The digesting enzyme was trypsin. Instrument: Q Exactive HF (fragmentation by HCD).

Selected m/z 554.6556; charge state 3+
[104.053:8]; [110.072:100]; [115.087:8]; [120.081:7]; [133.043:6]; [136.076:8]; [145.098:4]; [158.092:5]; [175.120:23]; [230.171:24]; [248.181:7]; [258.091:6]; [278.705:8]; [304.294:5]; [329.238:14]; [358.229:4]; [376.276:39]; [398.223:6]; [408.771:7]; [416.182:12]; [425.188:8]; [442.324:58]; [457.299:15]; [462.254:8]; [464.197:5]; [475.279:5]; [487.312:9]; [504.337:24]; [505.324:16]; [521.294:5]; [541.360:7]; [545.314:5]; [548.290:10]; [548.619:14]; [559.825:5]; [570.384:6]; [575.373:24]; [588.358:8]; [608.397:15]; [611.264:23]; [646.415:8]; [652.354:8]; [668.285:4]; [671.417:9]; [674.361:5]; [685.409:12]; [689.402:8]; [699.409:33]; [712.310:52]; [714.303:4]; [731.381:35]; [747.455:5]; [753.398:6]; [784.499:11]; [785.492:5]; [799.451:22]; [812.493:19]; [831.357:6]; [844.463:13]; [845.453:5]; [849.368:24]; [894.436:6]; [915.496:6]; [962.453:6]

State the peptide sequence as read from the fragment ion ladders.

At charge 3+, a precursor m/z of 554.6556 gives a neutral mass of 1660.945 Da.

y series from the C-terminal end, starting value H2O + H+ (19.018):
y1 376.276: +357.258 = K(+229.16)
y2 504.337: +128.061 = Q
y3 575.373: +71.036 = A
y4 646.415: +71.042 = A
y5 747.455: +101.040 = T
From the final y ion to the full peptide (MH+): 914.50 = an unread stretch

b-ion ladder, read starting at the N-terminus, from a single proton (1.007):
b ion 545.314: +544.307 = an unread stretch
b ion 674.361: +129.047 = E
b ion 731.381: +57.020 = G
b ion 844.463: +113.082 = L/I
b ion 915.496: +71.033 = A

These steps get as far as [544.307 Da]EGLATAAQK[+229.1629], leaving the gaps open. L stands for leucine or isoleucine, which have the same mass.

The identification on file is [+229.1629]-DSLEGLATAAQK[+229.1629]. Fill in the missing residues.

544.307: [+229.1629]-DSL, 544.306 by calculation
The peptide's calculated mass is 1660.940 Da.

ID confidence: 99%
Marked peaks: 230.171 [tag ion]; 376.276 [y1]; 487.312 [y2-NH3]; 504.337 [y2]; 545.314 [b3]; 575.373 [y3]; 646.415 [y4]; 674.361 [b4]; 731.381 [b5]; 747.455 [y5]; 844.463 [b6]; 915.496 [b7]